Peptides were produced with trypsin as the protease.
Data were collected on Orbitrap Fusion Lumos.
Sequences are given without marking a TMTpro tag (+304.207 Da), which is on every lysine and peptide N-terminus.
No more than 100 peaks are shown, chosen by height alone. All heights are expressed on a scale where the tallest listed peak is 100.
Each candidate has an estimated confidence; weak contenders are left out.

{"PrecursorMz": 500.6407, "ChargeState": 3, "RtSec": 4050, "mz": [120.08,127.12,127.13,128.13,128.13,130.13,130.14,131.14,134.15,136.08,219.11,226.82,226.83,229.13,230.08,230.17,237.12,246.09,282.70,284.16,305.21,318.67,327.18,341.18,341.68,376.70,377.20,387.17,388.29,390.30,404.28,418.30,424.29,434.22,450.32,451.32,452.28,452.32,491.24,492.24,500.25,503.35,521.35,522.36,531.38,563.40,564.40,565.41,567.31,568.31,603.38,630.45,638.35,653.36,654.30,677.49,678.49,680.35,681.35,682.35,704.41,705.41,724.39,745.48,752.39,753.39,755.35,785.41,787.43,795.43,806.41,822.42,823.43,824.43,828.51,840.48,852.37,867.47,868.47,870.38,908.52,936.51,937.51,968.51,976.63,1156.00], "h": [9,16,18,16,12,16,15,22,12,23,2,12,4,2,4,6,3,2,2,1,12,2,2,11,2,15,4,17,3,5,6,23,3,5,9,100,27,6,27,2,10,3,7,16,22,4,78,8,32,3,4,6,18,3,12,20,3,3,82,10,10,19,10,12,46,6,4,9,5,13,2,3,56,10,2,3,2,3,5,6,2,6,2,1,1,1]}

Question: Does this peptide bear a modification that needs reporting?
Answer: Yes. To report: deamidation on N2.

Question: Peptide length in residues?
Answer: 8 residues.

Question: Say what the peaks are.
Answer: 451.32 y1; 564.40 y2; 282.70 y2(2+); 677.49 y3; 452.28 b1; 567.31 b2; 681.35 b3; 752.39 b4; 823.43 b5; 936.51 b6; 806.41 b5-17; 424.29 a1; 653.36 a3; 724.39 a4; 795.43 a5; 908.52 a6; 230.08 internal N(+0.98)N; 120.08 imm. F; 305.21 intact tag; 127.12 reporter; 127.13 reporter; 128.13 reporter; 128.13 reporter; 130.13 reporter; 130.14 reporter; 131.14 reporter; 134.15 reporter; 452.32 y1 M+1; 565.41 y2 M+1; 568.31 b2 M+1; 678.49 y3 M+1; 682.35 b3 M+1; 753.39 b4 M+1; 824.43 b5 M+1; 937.51 b6 M+1

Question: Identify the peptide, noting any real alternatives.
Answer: FN(+0.98)NAAIIK - 0.99

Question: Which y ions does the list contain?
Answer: y1, y2 and y3.

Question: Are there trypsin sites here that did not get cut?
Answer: Zero.

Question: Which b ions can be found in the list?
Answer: b1, b2, b3, b4, b5 and b6.